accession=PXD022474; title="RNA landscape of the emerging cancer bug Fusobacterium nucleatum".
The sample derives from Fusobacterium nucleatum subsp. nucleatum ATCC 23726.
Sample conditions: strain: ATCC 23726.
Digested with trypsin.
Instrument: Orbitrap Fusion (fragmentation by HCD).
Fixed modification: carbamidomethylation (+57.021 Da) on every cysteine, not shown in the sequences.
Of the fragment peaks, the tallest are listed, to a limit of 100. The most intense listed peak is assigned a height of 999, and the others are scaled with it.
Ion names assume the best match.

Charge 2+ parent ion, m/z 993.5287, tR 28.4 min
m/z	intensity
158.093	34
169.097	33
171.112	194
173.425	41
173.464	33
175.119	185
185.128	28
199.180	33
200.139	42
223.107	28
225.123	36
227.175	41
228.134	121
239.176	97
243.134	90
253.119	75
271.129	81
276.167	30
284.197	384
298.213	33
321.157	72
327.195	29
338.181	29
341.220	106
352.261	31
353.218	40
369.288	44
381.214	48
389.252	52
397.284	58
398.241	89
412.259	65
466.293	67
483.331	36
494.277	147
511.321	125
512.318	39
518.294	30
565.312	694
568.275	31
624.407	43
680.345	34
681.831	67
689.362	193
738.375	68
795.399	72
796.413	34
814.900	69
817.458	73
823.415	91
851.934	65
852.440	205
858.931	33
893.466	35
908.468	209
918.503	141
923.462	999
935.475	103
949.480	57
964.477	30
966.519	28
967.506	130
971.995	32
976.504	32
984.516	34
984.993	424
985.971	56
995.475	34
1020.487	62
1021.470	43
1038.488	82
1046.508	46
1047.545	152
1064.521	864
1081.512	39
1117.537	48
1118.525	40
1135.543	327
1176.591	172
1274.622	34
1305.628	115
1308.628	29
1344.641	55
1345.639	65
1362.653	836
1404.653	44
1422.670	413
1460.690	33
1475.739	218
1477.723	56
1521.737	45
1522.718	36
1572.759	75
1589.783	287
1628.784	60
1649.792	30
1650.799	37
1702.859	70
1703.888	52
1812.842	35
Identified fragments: {"1362.653": "y12", "284.197": "b3", "1589.783": "y14", "1475.739": "y13", "908.468": "y16^2+", "171.112": "b2", "689.362": "y6", "175.119": "y1", "1176.591": "y10", "1047.545": "y9", "918.503": "y8", "511.321": "b5", "1305.628": "y11", "341.220": "LLN internal", "935.475": "y17-NH3^2+", "398.241": "LNIG internal", "1572.759": "y14-NH3", "817.458": "y7", "795.399": "y14^2+", "1702.859": "y15", "738.375": "y13^2+", "681.831": "y12^2+", "1345.639": "y12-NH3", "851.934": "y15^2+", "412.259": "ALLN internal", "397.284": "b4", "1344.641": "y12-H2O", "389.252": "y3", "369.288": "a4", "624.407": "b6", "483.331": "a5", "158.093": "y1-NH3", "984.516": "prec-H2O^2+", "298.213": "ALL internal", "518.294": "y4", "276.167": "y2"}
Interpretation: VALLNIGEEETKGNELTR (0.99)
Precursor mass error: -0.0 ppm
Source protein: Phosphate acyltransferase (plsX, Q8RGX8)
Location: 176-193
Neutral mass: 1985.043 Da
Order not fixed by the main ion series: V1-A2, G13-N14